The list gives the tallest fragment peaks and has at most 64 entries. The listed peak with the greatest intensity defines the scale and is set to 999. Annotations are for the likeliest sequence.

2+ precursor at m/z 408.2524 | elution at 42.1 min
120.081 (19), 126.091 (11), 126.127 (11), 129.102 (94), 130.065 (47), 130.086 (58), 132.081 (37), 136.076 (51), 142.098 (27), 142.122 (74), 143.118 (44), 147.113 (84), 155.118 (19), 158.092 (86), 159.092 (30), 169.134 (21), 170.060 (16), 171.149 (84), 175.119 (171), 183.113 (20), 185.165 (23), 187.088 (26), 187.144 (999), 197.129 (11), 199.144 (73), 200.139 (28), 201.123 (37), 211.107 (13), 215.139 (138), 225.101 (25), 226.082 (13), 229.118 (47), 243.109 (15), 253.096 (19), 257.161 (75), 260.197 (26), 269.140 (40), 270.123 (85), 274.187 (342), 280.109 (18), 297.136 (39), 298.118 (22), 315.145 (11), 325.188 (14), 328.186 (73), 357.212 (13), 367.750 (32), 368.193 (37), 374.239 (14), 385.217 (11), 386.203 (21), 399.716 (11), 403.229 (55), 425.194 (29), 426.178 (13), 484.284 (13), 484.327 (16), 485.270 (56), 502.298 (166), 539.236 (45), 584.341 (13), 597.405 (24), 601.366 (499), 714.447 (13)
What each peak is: 158.09 y1-NH3, 171.15 int VV-CO, 175.12 y1, 187.14 a2, 197.13 b2-H2O, 199.14 int VV, 201.12 int VE-CO, 211.11 int VE-H2O, 215.14 b2, 229.12 int VE, 257.16 y2-NH3, 274.19 y2, 328.19 int VVE, 385.22 y3-H2O, 386.20 y3-NH3, 403.23 y3, 484.28 y4-H2O, 485.27 y4-NH3, 502.30 y4, 584.34 y5-NH3, 601.37 y5, 714.45 y6
Best match: TIVVEVR
Posterior probability: 0.99
Formula: C36H66N10O11; Error: -1.2 ppm; Explained intensity: 70%; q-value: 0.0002; Protein: Small ribosomal subunit protein uS17 (rpsQ, Q73PM3); Precursor neutral mass: 814.490 Da; Residues whose order the peaks leave open: none

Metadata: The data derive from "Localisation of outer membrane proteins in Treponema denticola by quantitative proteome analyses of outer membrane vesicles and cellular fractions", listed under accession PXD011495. Source species: Treponema denticola ATCC 35405. Conditions of this sample: strain: ATCC 35405. Enzymatic digestion was performed using trypsin. The instrument used was Q Exactive.